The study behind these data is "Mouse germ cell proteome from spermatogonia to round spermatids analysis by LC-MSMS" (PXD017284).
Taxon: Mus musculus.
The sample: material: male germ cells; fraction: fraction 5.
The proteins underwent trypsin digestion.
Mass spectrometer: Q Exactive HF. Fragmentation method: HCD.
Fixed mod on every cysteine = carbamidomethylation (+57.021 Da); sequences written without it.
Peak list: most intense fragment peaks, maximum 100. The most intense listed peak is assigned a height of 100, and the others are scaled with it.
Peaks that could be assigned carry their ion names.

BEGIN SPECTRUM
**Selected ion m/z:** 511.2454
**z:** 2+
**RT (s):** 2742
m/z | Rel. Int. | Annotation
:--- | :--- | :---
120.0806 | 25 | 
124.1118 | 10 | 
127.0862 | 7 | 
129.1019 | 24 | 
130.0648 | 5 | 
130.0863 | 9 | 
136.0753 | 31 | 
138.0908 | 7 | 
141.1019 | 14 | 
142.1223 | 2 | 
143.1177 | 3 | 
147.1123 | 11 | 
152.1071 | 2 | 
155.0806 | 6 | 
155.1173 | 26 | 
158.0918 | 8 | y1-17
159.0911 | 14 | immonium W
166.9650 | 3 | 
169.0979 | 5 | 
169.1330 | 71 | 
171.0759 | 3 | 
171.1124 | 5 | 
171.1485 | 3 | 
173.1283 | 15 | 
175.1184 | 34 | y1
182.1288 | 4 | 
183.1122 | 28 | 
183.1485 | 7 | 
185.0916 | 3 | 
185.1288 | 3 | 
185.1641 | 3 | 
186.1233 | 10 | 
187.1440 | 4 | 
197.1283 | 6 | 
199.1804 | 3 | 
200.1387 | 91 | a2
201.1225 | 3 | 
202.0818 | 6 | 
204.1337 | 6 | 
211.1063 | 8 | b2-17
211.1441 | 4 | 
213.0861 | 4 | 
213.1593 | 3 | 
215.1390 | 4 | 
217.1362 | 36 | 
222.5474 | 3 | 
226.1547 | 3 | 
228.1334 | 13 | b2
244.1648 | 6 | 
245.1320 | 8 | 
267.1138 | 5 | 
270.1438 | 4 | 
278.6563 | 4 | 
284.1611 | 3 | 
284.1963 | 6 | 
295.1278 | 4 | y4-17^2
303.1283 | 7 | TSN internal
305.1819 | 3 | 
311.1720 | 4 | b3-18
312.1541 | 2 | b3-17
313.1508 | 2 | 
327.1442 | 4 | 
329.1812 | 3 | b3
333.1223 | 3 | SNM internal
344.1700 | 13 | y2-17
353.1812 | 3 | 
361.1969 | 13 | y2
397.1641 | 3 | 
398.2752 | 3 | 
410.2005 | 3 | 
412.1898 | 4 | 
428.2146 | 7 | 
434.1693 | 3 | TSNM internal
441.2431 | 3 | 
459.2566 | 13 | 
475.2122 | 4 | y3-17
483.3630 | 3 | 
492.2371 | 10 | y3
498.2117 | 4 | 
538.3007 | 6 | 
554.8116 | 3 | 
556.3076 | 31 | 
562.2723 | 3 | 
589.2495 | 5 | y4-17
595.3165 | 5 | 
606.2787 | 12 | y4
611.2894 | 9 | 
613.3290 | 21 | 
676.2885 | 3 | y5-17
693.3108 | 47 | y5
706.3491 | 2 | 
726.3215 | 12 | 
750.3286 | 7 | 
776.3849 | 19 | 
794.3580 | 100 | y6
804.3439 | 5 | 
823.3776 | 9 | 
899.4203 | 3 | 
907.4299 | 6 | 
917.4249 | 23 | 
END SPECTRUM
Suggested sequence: NLTSNMWR, secure
Precursor mass error: -4.7 ppm | Protein: Proteasome adapter and scaffold protein ECM29 (Ecpas, Q6PDI5) | Precursor neutral mass: 1020.476 Da | Order not shown by the fragments: N1-L2